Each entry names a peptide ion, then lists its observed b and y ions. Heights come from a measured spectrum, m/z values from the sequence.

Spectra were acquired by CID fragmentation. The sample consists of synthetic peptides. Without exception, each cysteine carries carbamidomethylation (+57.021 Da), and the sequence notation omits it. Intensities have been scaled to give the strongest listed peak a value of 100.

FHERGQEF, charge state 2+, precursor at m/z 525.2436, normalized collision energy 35
[166.086, 4.0%] [y1]
[285.135, 40.0%] [b2]
[295.129, 2.0%] [y2]
[378.183, 10.0%] [b6^2+]
[414.177, 7.0%] [b3]
[442.704, 100.0%] [b7^2+]
[451.709, 58.0%] [y7^2+]
[570.278, 5.0%] [b4]
[627.300, 2.0%] [b5]
[636.310, 9.0%] [y5]
[755.358, 14.0%] [b6]
[765.353, 51.0%] [y6]
[884.401, 6.0%] [b7]
[902.411, 2.0%] [y7]

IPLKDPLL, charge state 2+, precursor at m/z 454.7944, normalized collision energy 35
[211.144, 4.0%] [b2]
[245.186, 4.0%] [y2]
[324.228, 1.0%] [b3]
[332.705, 4.0%] [b6^2+]
[342.239, 2.0%] [y3]
[349.726, 1.0%] [y6^2+]
[389.247, 12.0%] [b7^2+]
[398.252, 100.0%] [y7^2+]
[567.350, 2.0%] [b5]
[585.361, 3.0%] [y5]
[664.403, 8.0%] [b6]
[698.445, 12.0%] [y6]
[777.487, 8.0%] [b7]
[795.497, 8.0%] [y7]

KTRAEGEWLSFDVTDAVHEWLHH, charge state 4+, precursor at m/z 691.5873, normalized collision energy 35
[293.136, 1.0%] [y2]
[386.251, 4.0%] [b3]
[386.868, 1.0%] [b10^3+]
[406.220, 2.0%] [y3]
[415.532, 1.0%] [y10^3+]
[429.704, 6.0%] [y6^2+]
[448.555, 2.0%] [y11^3+]
[457.288, 7.0%] [b4]
[479.238, 10.0%] [y7^2+]
[486.897, 1.0%] [y12^3+]
[507.256, 1.0%] [b13^3+]
[514.757, 7.0%] [y8^2+]
[536.283, 26.0%] [b9^2+]
[564.930, 2.0%] [y14^3+]
[572.270, 4.0%] [y9^2+]
[579.281, 2.0%] [b15^3+]
[579.799, 9.0%] [b10^2+]
[586.331, 4.0%] [b5]
[592.299, 8.0%] [y4]
[602.625, 3.0%] [y15^3+]
[602.960, 4.0%] [b16^3+]
[622.794, 11.0%] [y10^2+]
[635.983, 4.0%] [b17^3+]
[643.352, 9.0%] [b6]
[653.333, 15.0%] [b11^2+]
[664.651, 7.0%] [y16^3+]
[672.328, 21.0%] [y11^2+]
[681.669, 2.0%] [b18^3+]
[710.846, 7.0%] [b12^2+]
[721.342, 8.0%] [y5]
[724.683, 5.0%] [b19^3+]
[726.673, 4.0%] [y18^3+]
[729.842, 17.0%] [y12^2+]
[760.381, 5.0%] [b13^2+]
[769.687, 3.0%] [y19^3+]
[772.395, 11.0%] [b7]
[786.710, 3.0%] [b20^3+]
[793.366, 2.0%] [y20^3+]
[803.376, 39.0%] [y13^2+]
[810.904, 3.0%] [b14^2+]
[824.405, 5.0%] [b21^3+]
[845.400, 3.0%] [y21^3+]
[846.892, 100.0%] [y14^2+]
[858.401, 13.0%] [y6]
[868.418, 9.0%] [b15^2+]
[870.091, 26.0%] [b22^3+]
[879.082, 6.0%] [y22^3+]
[903.434, 21.0%] [y15^2+]
[953.471, 8.0%] [b17^2+]
[957.469, 4.0%] [y7]
[958.474, 11.0%] [b8]
[996.474, 4.0%] [y16^2+]
[1028.506, 2.0%] [y8]
[1071.558, 4.0%] [b9]
[1086.521, 2.0%] [b19^2+]
[1089.506, 2.0%] [y18^2+]
[1143.533, 2.0%] [y9]
[1179.561, 2.0%] [b20^2+]
[1236.103, 5.0%] [b21^2+]
[1244.581, 1.0%] [y10]

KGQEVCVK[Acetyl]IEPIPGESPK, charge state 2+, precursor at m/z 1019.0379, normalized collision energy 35
[331.198, 7.0%] [y3]
[443.225, 2.0%] [b4]
[460.240, 1.0%] [y4]
[517.262, 3.0%] [y5]
[542.293, 9.0%] [b5]
[542.795, 3.0%] [b9^2+]
[614.314, 100.0%] [y6]
[655.842, 2.0%] [b11^2+]
[702.324, 4.0%] [b6]
[727.398, 3.0%] [y7]
[801.392, 16.0%] [b7]
[824.451, 53.0%] [y8]
[853.943, 3.0%] [b15^2+]
[897.459, 2.0%] [b16^2+]
[926.480, 3.0%] [y16^2+]
[945.985, 2.0%] [b17^2+]
[953.494, 38.0%] [y9]
[954.990, 15.0%] [y17^2+]
[971.498, 19.0%] [b8]
[1066.578, 24.0%] [y10]
[1084.582, 36.0%] [b9]
[1213.625, 44.0%] [b10]
[1236.683, 32.0%] [y11]
[1310.677, 2.0%] [b11]
[1335.752, 9.0%] [y12]
[1423.761, 77.0%] [b12]
[1495.782, 21.0%] [y13]
[1520.814, 1.0%] [b13]
[1594.851, 7.0%] [y14]
[1706.878, 9.0%] [b15]
[1723.894, 2.0%] [y15]
[1793.910, 6.0%] [b16]
[1908.974, 1.0%] [y17]

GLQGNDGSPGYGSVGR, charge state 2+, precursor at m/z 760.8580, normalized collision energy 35
[232.140, 4.0%] [y2]
[299.171, 2.0%] [b3]
[331.209, 6.0%] [y3]
[356.193, 2.0%] [b4]
[396.704, 1.0%] [y8^2+]
[418.241, 6.0%] [y4]
[470.236, 2.0%] [b5]
[475.262, 24.0%] [y5]
[583.265, 2.0%] [y12^2+]
[585.263, 9.0%] [b6]
[611.776, 2.0%] [y13^2+]
[638.326, 5.0%] [y6]
[642.284, 2.0%] [b7]
[675.805, 27.0%] [y14^2+]
[695.347, 13.0%] [y7]
[729.316, 29.0%] [b8]
[732.347, 2.0%] [y15^2+]
[792.400, 100.0%] [y8]
[879.432, 7.0%] [y9]
[936.453, 20.0%] [y10]
[1046.454, 9.0%] [b11]
[1051.480, 8.0%] [y11]
[1103.475, 2.0%] [b12]
[1165.523, 4.0%] [y12]
[1190.507, 4.0%] [b13]
[1222.545, 14.0%] [y13]
[1289.576, 5.0%] [b14]

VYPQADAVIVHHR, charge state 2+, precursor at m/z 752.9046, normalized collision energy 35
[312.178, 3.0%] [y2]
[449.237, 7.0%] [y3]
[548.305, 7.0%] [y4]
[559.287, 2.0%] [b5]
[573.312, 2.0%] [y10^2+]
[621.839, 100.0%] [y11^2+]
[661.389, 7.0%] [y5]
[674.314, 2.0%] [b6]
[703.370, 5.0%] [y12^2+]
[745.352, 2.0%] [b7]
[760.458, 4.0%] [y6]
[831.495, 7.0%] [y7]
[844.420, 2.0%] [b8]
[946.522, 4.0%] [y8]
[957.504, 2.0%] [b9]
[1017.559, 5.0%] [y9]
[1056.572, 3.0%] [b10]
[1193.631, 2.0%] [b11]
[1242.670, 3.0%] [y11]
[1330.690, 3.0%] [b12]

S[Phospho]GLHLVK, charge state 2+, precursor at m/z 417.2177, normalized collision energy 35
[147.113, 41.0%] [y1]
[225.027, 2.0%] [b2]
[246.181, 30.0%] [y2]
[248.666, 10.0%] [y4^2+]
[305.208, 8.0%] [y5^2+]
[333.719, 73.0%] [y6^2+]
[338.111, 21.0%] [b3]
[344.165, 1.0%] [b6^2+]
[359.265, 97.0%] [y3]
[475.170, 21.0%] [b4]
[496.324, 72.0%] [y4]
[588.254, 31.0%] [b5]
[609.408, 4.0%] [y5]
[687.323, 100.0%] [b6]

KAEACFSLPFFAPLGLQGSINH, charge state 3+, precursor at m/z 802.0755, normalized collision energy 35
[270.120, 3.0%] [y2]
[383.204, 7.0%] [y3]
[400.219, 4.0%] [b4]
[469.756, 2.0%] [y9^2+]
[470.236, 19.0%] [y4]
[502.747, 2.0%] [b9^2+]
[518.283, 57.0%] [y10^2+]
[527.257, 42.0%] [y5]
[553.801, 20.0%] [y11^2+]
[560.250, 4.0%] [b5]
[576.281, 5.0%] [b10^2+]
[627.336, 6.0%] [y12^2+]
[649.816, 25.0%] [b11^2+]
[655.316, 16.0%] [y6]
[685.334, 75.0%] [b12^2+]
[700.870, 2.0%] [y13^2+]
[707.318, 6.0%] [b6]
[733.860, 11.0%] [b13^2+]
[749.396, 27.0%] [y14^2+]
[768.400, 19.0%] [y7]
[790.403, 15.0%] [b14^2+]
[794.350, 4.0%] [b7]
[818.913, 13.0%] [b15^2+]
[825.421, 35.0%] [y8]
[849.454, 3.0%] [y16^2+]
[875.455, 24.0%] [b16^2+]
[907.434, 26.0%] [b8]
[922.988, 1.0%] [y17^2+]
[938.505, 6.0%] [y9]
[939.485, 68.0%] [b17^2+]
[967.995, 38.0%] [b18^2+]
[1003.004, 11.0%] [y18^2+]
[1004.487, 3.0%] [b9]
[1011.511, 21.0%] [b19^2+]
[1035.558, 100.0%] [y10]
[1038.522, 2.0%] [y19^2+]
[1068.053, 12.0%] [b20^2+]
[1103.043, 2.0%] [y20^2+]
[1106.595, 12.0%] [y11]
[1125.075, 9.0%] [b21^2+]
[1138.562, 5.0%] [y21^2+]
[1151.555, 8.0%] [b10]
[1253.664, 3.0%] [y12]
[1298.624, 7.0%] [b11]
[1369.661, 32.0%] [b12]

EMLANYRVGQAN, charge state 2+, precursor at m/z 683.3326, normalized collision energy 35
[204.098, 7.0%] [y2]
[261.090, 11.0%] [b2]
[332.156, 6.0%] [y3]
[374.174, 12.0%] [b3]
[389.178, 18.0%] [y4]
[404.209, 1.0%] [y7^2+]
[445.212, 8.0%] [b4]
[461.230, 4.0%] [y8^2+]
[488.246, 55.0%] [y5]
[489.247, 12.0%] [b8^2+]
[496.749, 7.0%] [y9^2+]
[517.758, 4.0%] [b9^2+]
[553.291, 31.0%] [y10^2+]
[559.254, 12.0%] [b5]
[581.787, 23.0%] [b10^2+]
[617.306, 100.0%] [b11^2+]
[618.811, 5.0%] [y11^2+]
[644.347, 81.0%] [y6]
[722.318, 13.0%] [b6]
[807.411, 73.0%] [y7]
[878.419, 54.0%] [b7]
[921.454, 83.0%] [y8]
[977.487, 40.0%] [b8]
[992.491, 60.0%] [y9]
[1034.509, 15.0%] [b9]
[1105.575, 21.0%] [y10]
[1162.567, 26.0%] [b10]
[1233.604, 5.0%] [b11]